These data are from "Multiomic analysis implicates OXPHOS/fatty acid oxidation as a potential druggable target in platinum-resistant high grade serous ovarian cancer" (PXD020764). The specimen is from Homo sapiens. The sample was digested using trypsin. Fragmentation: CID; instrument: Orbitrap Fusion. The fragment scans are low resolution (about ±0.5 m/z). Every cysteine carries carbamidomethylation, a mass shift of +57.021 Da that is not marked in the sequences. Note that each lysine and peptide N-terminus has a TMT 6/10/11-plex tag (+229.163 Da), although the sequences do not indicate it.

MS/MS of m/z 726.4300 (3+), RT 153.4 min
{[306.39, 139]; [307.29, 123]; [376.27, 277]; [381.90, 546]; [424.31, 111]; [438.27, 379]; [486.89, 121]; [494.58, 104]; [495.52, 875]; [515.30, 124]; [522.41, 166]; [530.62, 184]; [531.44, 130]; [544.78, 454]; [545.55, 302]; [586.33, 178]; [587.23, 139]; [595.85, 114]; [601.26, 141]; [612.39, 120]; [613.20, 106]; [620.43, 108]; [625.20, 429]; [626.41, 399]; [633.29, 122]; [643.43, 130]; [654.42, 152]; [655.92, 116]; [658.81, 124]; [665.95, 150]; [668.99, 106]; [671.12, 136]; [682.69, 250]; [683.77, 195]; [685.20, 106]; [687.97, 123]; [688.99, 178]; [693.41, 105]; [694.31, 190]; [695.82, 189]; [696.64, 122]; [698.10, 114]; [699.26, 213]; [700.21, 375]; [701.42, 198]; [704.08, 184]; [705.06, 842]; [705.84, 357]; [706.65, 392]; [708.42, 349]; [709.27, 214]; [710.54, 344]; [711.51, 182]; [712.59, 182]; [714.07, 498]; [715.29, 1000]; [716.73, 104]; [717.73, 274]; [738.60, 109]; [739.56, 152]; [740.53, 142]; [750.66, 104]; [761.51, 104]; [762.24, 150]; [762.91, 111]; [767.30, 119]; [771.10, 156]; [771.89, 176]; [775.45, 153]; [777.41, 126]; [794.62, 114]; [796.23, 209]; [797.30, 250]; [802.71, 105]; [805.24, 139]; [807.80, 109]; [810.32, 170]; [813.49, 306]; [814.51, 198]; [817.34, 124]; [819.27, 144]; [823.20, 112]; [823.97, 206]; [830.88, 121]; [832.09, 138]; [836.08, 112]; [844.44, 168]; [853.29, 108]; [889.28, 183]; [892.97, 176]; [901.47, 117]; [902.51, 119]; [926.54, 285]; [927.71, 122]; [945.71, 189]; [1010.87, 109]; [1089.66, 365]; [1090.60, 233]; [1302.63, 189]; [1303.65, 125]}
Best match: IAPNHLNVYINLANLIR
ID confidence: very high, 99%
Formula: C97[13C]4H166N27[15N]O25
Calculated monoisotopic mass: 2176.2683 Da
Bonds covered: 9 of 16
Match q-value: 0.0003
Protein: Protein O-mannosyl-transferase TMTC3 (TMTC3, Q6ZXV5)
Species: Homo sapiens
Labelled peaks: 381.90 b5++, 438.27 b6++, 495.52 b7++, 515.30 y4, 544.78 b8++, 586.33 y5, 708.42 y12++, 813.49 y7, 814.51 y7 M+1, 832.09 b13++, 926.54 y8, 927.71 y8 M+1, 945.71 b15++, 1089.66 y9, 1090.60 y9 M+1, 1302.63 y11, 1303.65 y11 M+1